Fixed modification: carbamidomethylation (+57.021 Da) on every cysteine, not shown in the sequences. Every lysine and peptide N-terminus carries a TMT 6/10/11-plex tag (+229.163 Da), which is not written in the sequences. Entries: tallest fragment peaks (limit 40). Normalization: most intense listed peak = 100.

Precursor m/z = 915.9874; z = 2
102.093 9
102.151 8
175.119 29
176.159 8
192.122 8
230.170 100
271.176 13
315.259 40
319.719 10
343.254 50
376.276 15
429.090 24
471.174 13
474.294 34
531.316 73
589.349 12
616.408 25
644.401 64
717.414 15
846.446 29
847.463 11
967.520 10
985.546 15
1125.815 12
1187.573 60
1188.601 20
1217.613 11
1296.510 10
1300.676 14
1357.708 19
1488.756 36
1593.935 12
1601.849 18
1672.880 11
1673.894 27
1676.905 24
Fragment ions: 175.12 -> y1, 230.17 -> tag ion, 271.18 -> y2-NH3, 315.26 -> a1, 343.25 -> b1, 471.17 -> PEDE internal, 474.29 -> b2, 531.32 -> b3, 589.35 -> y5, 616.41 -> a4, 644.40 -> b4, 717.41 -> y6, 846.45 -> y7, 967.52 -> b7-H2O, 1187.57 -> y10
Sequence: IMGIPEDEQMGLLR (high)
Modified residues: only the fixed ones
Elemental formula: C76[13C]4H136N19[15N]O24S2
Precursor error: +1.1 ppm
Matched intensity: 64%
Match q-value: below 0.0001
From protein: Myosin-9 (Myh9, Q62812)

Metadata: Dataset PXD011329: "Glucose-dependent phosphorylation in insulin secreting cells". The sample comes from Rattus norvegicus. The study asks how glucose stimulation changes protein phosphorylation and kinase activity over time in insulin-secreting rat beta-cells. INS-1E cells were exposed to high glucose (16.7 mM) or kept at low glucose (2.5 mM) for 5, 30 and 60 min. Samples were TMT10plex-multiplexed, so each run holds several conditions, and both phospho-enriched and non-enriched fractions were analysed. Conditions of this sample: strain: INS-1E; material: cell lysate; medium: Krebs-Ringer bicarbonate HEPES buffer; multiplexed conditions: high glucose 16.7 mM and low glucose 2.5 mM at 5, 30 and 60 min. The digestion used trypsin. For these measurements the instrument was LTQ Orbitrap Elite.